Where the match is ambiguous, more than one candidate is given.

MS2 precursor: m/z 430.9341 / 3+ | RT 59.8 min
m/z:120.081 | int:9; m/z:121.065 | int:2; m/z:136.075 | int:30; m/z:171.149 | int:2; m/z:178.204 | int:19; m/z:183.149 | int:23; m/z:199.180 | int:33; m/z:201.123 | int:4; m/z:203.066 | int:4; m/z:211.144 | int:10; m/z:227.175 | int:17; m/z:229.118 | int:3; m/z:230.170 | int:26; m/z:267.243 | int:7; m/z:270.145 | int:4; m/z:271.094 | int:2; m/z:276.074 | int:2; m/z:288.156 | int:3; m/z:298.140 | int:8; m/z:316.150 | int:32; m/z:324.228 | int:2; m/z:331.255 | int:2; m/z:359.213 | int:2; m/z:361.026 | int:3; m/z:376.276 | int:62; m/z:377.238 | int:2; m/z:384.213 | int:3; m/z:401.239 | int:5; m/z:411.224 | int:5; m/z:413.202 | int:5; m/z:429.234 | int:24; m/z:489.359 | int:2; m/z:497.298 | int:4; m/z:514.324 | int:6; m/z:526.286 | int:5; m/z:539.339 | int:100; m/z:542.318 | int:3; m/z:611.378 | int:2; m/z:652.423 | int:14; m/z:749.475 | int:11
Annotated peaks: y1 +K[+229.1629] = 376.276, y2 +Y = 539.339, y3 +I = 652.423, y4 +P = 749.475, b2 +LI = 227.175, b4 +SD = 429.234, b5 +L = 542.318, b4-18 = 411.224, a2 = 199.180, a4 = 401.239, a5 = 514.324, internal-LP-28 = 183.149, internal-IS = 201.123, internal-SD = 203.066, internal-LP = 211.144, internal-DL = 229.118, internal-ISD-18 = 298.140, internal-ISD = 316.150, internal-LPI = 324.228, internal-SDLP = 413.202, immonium Y = 136.075, tag ion = 230.170
Putative peptide: LISDLPIYK[+229.1629] [0.80] or LISDLPLYK[+229.1629] [0.20]
Leucine and isoleucine cannot be told apart here.

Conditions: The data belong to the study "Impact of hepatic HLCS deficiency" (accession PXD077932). organism=Mus musculus. Sample details: run type: fraction series; material: liver; genotype: Hlcs floxed; time: 24 h fasted; tmt mix: eGFP-injected control and iCre-injected Hlcs liver knockout; fraction: 6. Cleavage enzyme: trypsin. Instrument used: Orbitrap Fusion Lumos. Fragmentation used: HCD.